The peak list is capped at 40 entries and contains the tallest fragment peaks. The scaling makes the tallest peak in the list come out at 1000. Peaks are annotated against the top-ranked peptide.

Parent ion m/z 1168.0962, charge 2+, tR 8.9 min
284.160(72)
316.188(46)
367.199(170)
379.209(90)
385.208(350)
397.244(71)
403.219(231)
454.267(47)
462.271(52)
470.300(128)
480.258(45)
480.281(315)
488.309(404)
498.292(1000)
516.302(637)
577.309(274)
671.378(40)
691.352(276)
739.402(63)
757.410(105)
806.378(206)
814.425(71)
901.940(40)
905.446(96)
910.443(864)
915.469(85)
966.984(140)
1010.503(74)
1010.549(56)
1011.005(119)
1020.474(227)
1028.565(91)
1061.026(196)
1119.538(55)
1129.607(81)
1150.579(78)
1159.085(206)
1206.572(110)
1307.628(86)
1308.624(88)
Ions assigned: 316.19 [b3] | 379.21 [y3] | 385.21 [b4-H2O] | 403.22 [b4] | 480.26 [y4] | 488.31 [a5] | 498.29 [b5-H2O] | 516.30 [b5] | 577.31 [y5] | 691.35 [y6] | 739.40 [b8-H2O] | 757.41 [b8] | 806.38 [y7] | 814.43 [b9] | 901.94 [y18-NH3^2+] | 905.45 [y8] | 910.44 [y18^2+] | 915.47 [b10] | 966.98 [y19^2+] | 1010.50 [y20^2+] | 1010.55 [b11-H2O] | 1011.01 [y20^2+ isotope] | 1020.47 [y9] | 1028.57 [b11] | 1061.03 [y21^2+] | 1119.54 [y10] | 1129.61 [b12] | 1159.09 [p-H2O^2+] | 1206.57 [y11] | 1307.63 [y12] | 1308.62 [y12 isotope]
Proposed peptide: TITSLPGSGTLTSVDVDNPTGFR - 99%
PTMs: none; Molecular formula: C100H163N27O37; Explained intensity: 87%; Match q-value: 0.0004; Protein: Carbohydrate binding family 6 (Cthe_2193, A3DHG6)

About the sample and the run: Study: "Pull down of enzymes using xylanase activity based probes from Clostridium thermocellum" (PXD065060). Source organism: Acetivibrio thermocellus DSM 2360. Conditions of this sample: strain: DSM 2360; material: secretome; medium: MTC medium with cellobiose. Proteins were cut into peptides with trypsin. The experiment used timsTOF HT as its mass spectrometer.